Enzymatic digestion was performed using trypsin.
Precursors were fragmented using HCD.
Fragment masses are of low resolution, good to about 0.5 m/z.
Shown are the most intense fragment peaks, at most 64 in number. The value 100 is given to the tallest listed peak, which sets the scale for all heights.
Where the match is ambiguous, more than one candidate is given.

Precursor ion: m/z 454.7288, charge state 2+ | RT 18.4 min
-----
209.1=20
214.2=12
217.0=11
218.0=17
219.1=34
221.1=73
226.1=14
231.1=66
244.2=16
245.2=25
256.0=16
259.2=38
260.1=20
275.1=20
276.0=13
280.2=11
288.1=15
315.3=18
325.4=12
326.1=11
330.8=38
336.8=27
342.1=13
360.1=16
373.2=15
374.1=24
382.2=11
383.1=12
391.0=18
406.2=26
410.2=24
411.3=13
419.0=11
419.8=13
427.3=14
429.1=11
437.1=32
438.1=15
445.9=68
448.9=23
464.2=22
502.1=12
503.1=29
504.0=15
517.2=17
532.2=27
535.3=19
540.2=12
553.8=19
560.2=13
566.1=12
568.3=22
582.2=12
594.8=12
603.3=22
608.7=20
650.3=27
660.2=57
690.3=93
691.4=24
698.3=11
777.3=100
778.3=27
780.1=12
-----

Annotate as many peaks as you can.
- 777.3: y_8
- 690.3: y_7
- 445.9: prec-H2O++
- 219.1: b_2
- 532.2: y_5
- 778.3: y_8 M+1
- 464.2: b_5
- 603.3: y_6
- 218.0: y_2
- 288.1: b_3-H2O
- 560.2: b_6-H2O

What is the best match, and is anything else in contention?
MSSASNIAK, confident, 99%

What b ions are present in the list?
b2 and b5.

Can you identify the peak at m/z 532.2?
The identity of the m/z 532.2 peak is y_5: the last 5 residues (SNIAK), charge 1+.